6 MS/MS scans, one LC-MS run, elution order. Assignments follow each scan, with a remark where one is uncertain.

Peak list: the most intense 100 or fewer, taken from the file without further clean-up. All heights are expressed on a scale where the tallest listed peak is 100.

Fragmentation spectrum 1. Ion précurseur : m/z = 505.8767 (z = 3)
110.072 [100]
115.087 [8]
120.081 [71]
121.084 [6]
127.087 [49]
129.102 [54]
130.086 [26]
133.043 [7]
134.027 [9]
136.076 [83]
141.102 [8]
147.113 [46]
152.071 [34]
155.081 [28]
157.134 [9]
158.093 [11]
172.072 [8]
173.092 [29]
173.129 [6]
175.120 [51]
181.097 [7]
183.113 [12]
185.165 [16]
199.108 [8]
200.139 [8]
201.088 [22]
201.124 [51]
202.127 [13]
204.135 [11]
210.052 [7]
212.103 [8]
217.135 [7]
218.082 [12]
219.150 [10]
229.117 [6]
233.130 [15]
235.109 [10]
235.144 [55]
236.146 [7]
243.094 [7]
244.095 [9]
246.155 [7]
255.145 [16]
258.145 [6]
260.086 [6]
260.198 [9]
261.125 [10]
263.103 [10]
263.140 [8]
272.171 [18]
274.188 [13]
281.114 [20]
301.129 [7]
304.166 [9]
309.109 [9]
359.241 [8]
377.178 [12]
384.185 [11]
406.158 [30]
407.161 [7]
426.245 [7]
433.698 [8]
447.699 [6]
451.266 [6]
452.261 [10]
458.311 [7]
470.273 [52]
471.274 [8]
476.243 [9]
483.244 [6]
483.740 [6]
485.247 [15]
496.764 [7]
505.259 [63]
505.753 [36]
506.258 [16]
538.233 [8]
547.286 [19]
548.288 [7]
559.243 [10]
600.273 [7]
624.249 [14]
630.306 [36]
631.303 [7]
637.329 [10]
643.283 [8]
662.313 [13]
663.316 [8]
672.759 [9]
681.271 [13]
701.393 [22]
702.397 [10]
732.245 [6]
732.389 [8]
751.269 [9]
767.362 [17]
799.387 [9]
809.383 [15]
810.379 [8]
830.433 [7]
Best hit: GPN(+0.98)GDC(+57.02)FHC(+57.02)PTPR (prob. 0.90)
Mods: deamidation on N3, carbamidomethylation on C6 and carbamidomethylation on C9
Formula: C62H90N20O21S2
Explained peaks: immonium H 110.072, immonium F 120.081, immonium F iso1 121.084, a2 127.087, immonium C(cam) 133.043, b2 155.081, y1-17 158.093, y1 175.120, y2-17 255.145, y2 272.171, y6^2+ 384.185, y4-18 452.261, y4 470.273, y4 iso1 471.274, y5 630.306, y11-17^2+ 672.759, y11^2+ 681.271, y6 767.362

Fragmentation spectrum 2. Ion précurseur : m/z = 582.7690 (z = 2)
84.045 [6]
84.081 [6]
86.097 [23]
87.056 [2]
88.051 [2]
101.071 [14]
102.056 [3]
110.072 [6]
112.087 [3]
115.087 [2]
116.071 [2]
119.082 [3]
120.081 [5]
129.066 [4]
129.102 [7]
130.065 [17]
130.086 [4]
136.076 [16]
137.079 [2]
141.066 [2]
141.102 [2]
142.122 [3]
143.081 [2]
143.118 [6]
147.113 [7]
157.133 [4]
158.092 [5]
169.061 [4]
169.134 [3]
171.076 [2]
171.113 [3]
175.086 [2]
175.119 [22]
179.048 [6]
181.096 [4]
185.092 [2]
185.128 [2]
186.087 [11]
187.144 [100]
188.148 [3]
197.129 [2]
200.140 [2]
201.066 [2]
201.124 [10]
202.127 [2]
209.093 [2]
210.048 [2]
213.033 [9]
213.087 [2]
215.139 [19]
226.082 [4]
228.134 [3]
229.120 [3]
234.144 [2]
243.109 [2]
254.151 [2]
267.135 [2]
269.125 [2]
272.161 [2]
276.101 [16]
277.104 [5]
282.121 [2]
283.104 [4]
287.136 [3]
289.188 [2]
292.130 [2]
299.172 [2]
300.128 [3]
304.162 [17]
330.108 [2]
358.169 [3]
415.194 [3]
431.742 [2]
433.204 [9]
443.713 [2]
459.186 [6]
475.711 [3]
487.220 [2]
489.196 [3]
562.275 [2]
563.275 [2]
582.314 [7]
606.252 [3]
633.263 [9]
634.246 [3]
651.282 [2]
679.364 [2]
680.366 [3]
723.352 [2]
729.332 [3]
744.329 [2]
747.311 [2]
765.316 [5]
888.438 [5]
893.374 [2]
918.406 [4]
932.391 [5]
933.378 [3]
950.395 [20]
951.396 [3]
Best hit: TLGQNW(+31.99)EER (prob. 0.90)
Mods: dioxidation on W6
Formula: C48H73N15O19
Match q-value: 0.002
Species: Caenorhabditis elegans
Explained peaks: immonium E-18 84.045, immonium L/I 86.097, immonium N 87.056, immonium Q 101.071, immonium E 102.056, immonium R-17 112.087, int(LG-28) 143.118, y1-17 158.092, int(LG) 171.113, y1 175.119, int(GQ) 186.087, a2 187.144, a2 iso1 188.148, b2-18 197.129, b2 215.139, int(QN) 243.109, b3-18 254.151, b3 272.161, y2-17 287.136, int(LGQ) 299.172, y2 304.162, y3-18 415.194, y3 433.204, y4-18 633.263, y4-17 634.246, y5-18 747.311, y5 765.316, y6 893.374, y7-18 932.391, y7-17 933.378, y7 950.395, y7 iso1 951.396

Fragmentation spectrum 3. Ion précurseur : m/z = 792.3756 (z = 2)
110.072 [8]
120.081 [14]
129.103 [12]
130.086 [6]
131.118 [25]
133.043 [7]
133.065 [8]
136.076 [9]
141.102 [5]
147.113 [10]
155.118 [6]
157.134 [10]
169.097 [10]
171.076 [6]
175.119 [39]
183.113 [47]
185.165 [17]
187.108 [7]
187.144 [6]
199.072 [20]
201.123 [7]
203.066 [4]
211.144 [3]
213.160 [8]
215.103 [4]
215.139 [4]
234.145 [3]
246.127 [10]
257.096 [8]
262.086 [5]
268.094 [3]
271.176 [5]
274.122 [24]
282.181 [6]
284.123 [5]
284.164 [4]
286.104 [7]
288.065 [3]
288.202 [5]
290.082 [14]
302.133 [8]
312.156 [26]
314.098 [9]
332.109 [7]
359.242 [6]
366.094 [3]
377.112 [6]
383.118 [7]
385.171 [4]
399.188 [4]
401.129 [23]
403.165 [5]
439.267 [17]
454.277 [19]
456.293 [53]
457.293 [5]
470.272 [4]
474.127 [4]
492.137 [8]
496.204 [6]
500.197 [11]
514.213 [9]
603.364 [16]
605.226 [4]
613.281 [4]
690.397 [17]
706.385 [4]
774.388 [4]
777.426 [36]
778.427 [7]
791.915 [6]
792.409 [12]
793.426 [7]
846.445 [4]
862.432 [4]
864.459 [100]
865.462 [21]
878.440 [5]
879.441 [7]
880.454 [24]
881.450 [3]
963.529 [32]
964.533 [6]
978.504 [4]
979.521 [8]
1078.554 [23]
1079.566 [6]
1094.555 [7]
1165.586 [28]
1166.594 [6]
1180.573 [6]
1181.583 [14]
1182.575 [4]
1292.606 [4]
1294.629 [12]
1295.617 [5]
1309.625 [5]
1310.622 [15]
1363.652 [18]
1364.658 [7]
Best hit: not identified

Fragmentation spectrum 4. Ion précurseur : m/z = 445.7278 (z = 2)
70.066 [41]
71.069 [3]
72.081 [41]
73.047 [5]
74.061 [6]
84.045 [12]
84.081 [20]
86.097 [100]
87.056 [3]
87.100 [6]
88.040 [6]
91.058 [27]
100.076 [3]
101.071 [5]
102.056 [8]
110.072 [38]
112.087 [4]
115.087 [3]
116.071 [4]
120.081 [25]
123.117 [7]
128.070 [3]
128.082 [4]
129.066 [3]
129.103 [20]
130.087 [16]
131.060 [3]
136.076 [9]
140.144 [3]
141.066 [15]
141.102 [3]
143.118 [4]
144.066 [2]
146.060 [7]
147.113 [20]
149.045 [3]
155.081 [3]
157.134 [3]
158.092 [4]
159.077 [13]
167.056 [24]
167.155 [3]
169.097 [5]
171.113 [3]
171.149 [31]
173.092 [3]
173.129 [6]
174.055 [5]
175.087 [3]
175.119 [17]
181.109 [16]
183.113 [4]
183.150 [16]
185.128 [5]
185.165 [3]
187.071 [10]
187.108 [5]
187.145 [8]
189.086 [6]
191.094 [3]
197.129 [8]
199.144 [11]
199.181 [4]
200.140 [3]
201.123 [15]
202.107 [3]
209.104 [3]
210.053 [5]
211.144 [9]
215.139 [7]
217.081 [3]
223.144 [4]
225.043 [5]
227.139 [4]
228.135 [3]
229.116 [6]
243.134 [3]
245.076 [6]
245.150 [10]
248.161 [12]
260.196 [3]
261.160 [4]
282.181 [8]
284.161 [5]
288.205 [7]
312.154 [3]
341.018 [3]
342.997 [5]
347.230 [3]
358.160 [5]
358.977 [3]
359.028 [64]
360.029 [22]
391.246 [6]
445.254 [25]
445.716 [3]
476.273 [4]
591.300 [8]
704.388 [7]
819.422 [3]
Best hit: ADLDEVTK (prob. 0.95)
Mods: none
Formula: C37H63N9O16
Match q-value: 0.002
Species: Caenorhabditis elegans
Explained peaks: immonium V 72.081, immonium T 74.061, immonium E-18 84.045, immonium K-17 84.081, immonium L/I 86.097, immonium L/I iso1 87.100, immonium D 88.040, immonium E 102.056, y1-18 129.103, y1-17 130.087, y1 147.113, a2 159.077, b2 187.071, y2 248.161, y3 347.230, int(LDE) 358.160, y4 476.273, y5 591.300, y6 704.388

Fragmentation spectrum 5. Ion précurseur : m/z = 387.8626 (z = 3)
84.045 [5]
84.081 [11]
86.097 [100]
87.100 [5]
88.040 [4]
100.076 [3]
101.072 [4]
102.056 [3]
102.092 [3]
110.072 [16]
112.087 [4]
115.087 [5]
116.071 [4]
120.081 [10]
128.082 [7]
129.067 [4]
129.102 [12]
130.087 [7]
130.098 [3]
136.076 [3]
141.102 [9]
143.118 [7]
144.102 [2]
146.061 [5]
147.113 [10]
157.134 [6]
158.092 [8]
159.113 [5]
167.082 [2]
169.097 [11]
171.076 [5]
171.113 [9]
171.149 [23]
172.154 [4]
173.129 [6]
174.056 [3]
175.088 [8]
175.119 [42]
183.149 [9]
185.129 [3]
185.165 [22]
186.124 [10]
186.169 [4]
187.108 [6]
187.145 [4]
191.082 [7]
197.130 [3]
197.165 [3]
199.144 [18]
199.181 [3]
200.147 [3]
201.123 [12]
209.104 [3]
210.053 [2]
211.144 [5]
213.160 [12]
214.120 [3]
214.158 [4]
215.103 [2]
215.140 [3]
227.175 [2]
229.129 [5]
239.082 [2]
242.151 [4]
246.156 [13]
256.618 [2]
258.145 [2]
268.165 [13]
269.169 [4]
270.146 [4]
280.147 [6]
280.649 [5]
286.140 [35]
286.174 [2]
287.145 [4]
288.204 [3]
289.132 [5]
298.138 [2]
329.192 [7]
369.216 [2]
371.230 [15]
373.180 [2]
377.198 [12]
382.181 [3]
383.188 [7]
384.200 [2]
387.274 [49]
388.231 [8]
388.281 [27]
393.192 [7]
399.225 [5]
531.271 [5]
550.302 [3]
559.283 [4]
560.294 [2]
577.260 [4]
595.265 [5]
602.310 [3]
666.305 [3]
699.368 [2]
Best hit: LGDLPAW(+31.99)MAR (prob. 0.90)
Mods: dioxidation on W7
Formula: C51H80N14O15S
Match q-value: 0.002
Species: Caenorhabditis elegans
Explained peaks: immonium L/I 86.097, immonium L/I iso1 87.100, immonium D 88.040, immonium R-17 112.087, a2 143.118, y1-17 158.092, b2 171.113, y1 175.119, y2-17 229.129, y2 246.156, a3 258.145, b3 286.140, b3 iso1 287.145, y4^2+ 298.138, a4 371.230, y3 377.198, y6^2+ 382.181, b4 399.225, y4-18 577.260, y4 595.265, y5 666.305

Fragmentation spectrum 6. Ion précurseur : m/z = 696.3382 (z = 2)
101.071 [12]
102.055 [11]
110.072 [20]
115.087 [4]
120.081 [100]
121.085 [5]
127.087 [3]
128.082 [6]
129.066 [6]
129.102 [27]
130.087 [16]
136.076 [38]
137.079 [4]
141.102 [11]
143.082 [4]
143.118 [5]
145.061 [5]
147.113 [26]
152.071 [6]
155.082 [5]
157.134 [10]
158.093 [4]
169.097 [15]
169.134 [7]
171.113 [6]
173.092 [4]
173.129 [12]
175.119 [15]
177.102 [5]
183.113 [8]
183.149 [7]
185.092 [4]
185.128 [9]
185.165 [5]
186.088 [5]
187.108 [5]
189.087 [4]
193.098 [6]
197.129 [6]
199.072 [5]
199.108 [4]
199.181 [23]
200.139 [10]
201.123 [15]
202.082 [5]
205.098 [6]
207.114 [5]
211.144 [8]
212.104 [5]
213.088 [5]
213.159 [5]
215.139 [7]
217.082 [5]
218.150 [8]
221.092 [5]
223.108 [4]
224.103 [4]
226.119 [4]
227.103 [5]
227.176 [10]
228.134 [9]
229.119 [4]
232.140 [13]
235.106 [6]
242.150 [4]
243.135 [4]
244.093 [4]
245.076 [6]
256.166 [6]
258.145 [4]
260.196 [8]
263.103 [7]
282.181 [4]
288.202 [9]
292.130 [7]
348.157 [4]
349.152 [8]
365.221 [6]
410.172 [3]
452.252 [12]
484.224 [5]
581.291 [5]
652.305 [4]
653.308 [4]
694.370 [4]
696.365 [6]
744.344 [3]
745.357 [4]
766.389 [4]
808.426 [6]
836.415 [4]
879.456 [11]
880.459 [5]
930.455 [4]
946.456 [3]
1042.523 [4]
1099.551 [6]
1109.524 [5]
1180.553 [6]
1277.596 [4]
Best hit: SGFGYANLESFAK isolated at M+1 (prob. 0.99)
Mods: none
Formula: C64H91N15O20
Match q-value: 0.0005
Species: Caenorhabditis elegans
Explained peaks: immonium E 102.055, immonium F 120.081, immonium F iso1 121.085, y1-18 129.102, y1-17 130.087, immonium Y 136.076, immonium Y iso1 137.079, b2 145.061, y1 147.113, y2-18 200.139, y2-17 201.123, y2 218.150, b3 292.130, b4 349.152, y3 365.221, y4 452.252, y5 581.291, y6 694.370, y7 808.426, y8 879.456, y8 iso1 880.459, y9 1042.523, y10 1099.551

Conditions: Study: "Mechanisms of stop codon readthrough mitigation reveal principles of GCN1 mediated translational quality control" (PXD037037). Species listed for the study: Caenorhabditis elegans and Homo sapiens. The sample was digested using trypsin. Acquisition: HCD on Q Exactive HF.